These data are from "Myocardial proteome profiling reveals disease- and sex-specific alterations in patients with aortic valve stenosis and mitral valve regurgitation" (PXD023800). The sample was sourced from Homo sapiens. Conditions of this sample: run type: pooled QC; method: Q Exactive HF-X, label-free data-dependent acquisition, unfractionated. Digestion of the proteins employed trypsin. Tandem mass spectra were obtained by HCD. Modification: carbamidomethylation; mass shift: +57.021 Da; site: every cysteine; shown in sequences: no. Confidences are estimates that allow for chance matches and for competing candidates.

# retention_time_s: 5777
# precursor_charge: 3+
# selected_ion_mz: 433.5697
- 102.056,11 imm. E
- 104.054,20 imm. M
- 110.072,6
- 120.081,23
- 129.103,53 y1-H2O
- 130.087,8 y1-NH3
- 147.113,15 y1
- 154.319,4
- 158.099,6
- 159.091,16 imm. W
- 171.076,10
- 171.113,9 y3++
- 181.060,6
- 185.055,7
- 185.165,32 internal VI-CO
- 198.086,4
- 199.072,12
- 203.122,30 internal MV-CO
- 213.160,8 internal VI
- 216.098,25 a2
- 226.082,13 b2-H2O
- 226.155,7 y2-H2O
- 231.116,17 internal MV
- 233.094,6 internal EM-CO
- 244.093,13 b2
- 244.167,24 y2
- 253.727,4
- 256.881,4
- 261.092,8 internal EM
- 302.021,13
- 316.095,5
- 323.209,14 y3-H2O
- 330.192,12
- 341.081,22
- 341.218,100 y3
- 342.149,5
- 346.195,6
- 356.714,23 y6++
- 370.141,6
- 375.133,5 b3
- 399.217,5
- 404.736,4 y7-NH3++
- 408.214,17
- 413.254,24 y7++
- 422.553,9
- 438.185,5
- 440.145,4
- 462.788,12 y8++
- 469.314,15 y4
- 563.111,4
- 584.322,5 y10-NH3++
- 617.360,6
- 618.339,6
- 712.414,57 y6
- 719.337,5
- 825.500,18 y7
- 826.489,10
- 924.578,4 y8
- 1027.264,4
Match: NEMVIGWKPPK, secure, 99%
Calculated mass: 1297.6853 Da
Precursor mass error: +1.5 ppm
Matched intensity: 72%
From protein: Myomesin-3 (MYOM3, Q5VTT5)
Location: 714-724
Taxon: Homo sapiens
Observed mass: 1297.687 Da
Stretches of unproven order: N1-E2, G6-W7